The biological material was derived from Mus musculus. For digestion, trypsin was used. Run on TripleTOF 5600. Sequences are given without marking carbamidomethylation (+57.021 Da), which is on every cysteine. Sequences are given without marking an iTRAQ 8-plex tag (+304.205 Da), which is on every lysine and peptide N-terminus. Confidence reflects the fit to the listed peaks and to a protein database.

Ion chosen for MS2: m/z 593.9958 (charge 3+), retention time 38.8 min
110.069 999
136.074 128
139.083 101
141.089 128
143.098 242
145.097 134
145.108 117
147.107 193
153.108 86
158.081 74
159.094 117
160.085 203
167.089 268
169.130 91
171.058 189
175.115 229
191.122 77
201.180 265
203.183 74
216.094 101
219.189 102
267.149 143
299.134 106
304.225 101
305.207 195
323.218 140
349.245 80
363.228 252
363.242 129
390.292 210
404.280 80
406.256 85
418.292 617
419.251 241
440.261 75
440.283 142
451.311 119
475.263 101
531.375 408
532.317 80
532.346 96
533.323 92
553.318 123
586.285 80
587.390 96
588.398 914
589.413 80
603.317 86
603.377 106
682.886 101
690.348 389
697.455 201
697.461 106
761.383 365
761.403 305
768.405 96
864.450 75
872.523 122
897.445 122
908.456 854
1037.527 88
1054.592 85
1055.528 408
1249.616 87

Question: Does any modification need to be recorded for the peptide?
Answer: No, none to report.

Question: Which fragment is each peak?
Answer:
- 175.115: y1 +R
- 475.263: y4 +TAQ
- 603.317: y5 +Q
- 690.348: y6 +S
- 761.383: y7 +A
- 908.456: y8 +F
- 1055.528: y9 +F
- 1249.616: y11 +GH
- 418.292: b1 +I
- 531.375: b2 +I
- 588.398: b3 +G
- 363.228: b4++ +H
- 872.523: b5 +F
- 586.285: y5-NH3
- 1037.527: y9-H2O
- 390.292: a1
- 216.094: SQ internal
- 110.069: imm. H

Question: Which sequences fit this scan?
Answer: IIGHFFASQTAQR
Certainty: very strong, 99%